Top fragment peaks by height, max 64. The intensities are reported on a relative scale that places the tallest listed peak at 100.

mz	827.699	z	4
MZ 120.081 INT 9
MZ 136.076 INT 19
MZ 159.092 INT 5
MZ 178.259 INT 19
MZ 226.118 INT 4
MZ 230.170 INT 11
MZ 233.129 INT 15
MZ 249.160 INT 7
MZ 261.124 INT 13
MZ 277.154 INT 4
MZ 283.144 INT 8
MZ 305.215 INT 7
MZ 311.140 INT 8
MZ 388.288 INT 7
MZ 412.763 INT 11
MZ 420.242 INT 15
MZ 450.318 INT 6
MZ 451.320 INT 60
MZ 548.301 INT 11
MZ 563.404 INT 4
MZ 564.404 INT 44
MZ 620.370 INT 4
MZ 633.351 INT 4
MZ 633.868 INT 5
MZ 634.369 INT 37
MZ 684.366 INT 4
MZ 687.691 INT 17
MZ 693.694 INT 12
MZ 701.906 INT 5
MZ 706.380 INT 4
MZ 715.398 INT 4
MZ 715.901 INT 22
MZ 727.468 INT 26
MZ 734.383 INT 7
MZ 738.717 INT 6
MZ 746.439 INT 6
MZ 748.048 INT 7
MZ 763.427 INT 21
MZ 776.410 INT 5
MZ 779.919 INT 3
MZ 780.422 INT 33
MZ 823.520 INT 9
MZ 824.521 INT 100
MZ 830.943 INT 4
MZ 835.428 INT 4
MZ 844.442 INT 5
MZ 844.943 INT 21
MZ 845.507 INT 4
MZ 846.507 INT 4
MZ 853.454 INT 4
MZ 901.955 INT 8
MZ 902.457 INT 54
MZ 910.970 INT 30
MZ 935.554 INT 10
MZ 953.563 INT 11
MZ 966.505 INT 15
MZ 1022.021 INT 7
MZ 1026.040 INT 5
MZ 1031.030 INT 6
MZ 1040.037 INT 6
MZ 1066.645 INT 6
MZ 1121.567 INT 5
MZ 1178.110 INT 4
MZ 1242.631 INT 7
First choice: DQWTK[TMTpro]YEEDK[TMTpro]FYLEPYLK[TMTpro] (0.90)
Molecular formula: C138[13C]21H234N26[15N]6O43
Theoretical neutral mass: 3306.7634 Da
Share of listed intensity explained: 50%
Backbone bonds with an ion: 8 of 17
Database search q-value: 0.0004
Protein's organism: Mus musculus
Peak identities: immonium F 120.081; immonium Y 136.076; immonium W 159.092; internal PY-CO 233.129; internal YL-CO 249.160; internal PY 261.124; internal YL 277.154; internal FY-CO 283.144; cleaved tag 305.215; internal FY 311.140; y4²⁺ 412.763; y1 451.320; y2 564.404; b11³⁺ 693.694; y3 727.468; b12³⁺ 748.048; y4 824.521; y5-H2O 935.554; y5 953.563; b10²⁺ 966.505; b11-H2O²⁺ 1031.030; b11²⁺ 1040.037; y6 1066.645; b12²⁺ 1121.567; b13²⁺ 1178.110; b14²⁺ 1242.631

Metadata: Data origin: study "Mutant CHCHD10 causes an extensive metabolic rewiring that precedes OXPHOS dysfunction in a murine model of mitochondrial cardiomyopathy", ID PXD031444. Material from Mus musculus was analysed. Conditions of this sample: material: heart. Proteolysis: trypsin. Tandem mass spectra were obtained on Orbitrap Fusion Lumos by means of HCD fragmentation.